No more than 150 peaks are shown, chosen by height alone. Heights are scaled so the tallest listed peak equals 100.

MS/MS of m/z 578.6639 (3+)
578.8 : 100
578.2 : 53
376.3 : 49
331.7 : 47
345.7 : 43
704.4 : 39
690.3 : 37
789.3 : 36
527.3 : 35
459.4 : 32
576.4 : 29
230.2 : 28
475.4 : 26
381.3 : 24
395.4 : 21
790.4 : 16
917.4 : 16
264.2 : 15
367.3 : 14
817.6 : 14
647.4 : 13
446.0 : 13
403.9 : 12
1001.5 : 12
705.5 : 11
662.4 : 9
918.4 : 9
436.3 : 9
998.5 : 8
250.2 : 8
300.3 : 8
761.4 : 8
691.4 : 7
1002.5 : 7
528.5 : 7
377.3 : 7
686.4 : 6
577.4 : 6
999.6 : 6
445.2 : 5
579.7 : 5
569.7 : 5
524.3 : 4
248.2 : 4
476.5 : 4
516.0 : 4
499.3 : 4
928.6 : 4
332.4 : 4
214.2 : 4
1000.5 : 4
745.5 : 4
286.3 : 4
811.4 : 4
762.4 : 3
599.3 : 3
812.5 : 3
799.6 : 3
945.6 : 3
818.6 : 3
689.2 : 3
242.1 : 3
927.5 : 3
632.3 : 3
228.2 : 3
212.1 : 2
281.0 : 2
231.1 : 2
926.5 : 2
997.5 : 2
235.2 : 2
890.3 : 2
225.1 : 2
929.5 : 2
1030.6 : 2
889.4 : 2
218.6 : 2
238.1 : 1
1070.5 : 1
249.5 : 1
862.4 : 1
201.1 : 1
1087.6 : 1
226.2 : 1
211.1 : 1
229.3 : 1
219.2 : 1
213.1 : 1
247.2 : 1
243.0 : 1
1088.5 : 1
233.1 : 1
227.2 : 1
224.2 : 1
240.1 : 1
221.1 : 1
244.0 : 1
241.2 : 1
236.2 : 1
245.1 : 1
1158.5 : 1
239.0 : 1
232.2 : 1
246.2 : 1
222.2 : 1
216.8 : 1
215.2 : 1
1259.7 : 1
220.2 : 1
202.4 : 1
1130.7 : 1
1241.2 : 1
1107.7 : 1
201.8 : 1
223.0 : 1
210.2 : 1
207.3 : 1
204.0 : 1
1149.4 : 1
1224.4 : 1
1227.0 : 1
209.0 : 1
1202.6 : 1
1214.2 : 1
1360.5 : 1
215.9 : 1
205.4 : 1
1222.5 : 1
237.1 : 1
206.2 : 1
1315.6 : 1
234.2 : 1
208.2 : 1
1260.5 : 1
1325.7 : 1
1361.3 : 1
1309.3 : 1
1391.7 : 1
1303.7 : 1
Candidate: [TMT6plex]-HC[Carbamidomethyl]YVQLGATVK[TMT6plex]
How sure: confident, 99%
Alternatives: n/a
Mods: a TMT 6/10/11-plex tag on the N-terminus, carbamidomethylation on C2 and a TMT 6/10/11-plex tag on K11; Calculated monoisotopic mass: 1732.9700 Da; Matched intensity: 54%; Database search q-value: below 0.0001; Organism: Mus musculus; Order taken from the database: none
Fragment annotation: 264.2 = b2(2+), 345.7 = b3(2+), 367.3 = b1, 376.3 = y1, 377.3 = y1 isotope, 395.4 = b4(2+), 459.4 = b5(2+), 475.4 = y2, 476.5 = y2 isotope, 499.3 = a2, 516.0 = b6(2+), 527.3 = b2, 528.5 = b2 isotope, 576.4 = y3, 577.4 = y3 isotope, 647.4 = y4, 662.4 = a3, 686.4 = y5-H2O, 690.3 = b3, 691.4 = b3 isotope, 704.4 = y5, 705.5 = y5 isotope, 761.4 = a4, 789.3 = b4, 790.4 = b4 isotope, 799.6 = y6-H2O, 817.6 = y6, 818.6 = y6 isotope, 917.4 = b5, 918.4 = b5 isotope, 928.6 = y7-NH3, 929.5 = y7-NH3 isotope, 945.6 = y7, 1030.6 = b6, 1087.6 = b7, 1088.5 = b7 isotope

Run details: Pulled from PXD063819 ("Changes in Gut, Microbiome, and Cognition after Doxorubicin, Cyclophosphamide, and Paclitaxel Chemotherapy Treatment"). The analysed material came from Mus musculus. Digested with trypsin. Note that the instrument was Orbitrap Eclipse. Fragment m/z values are accurate only to about 0.5.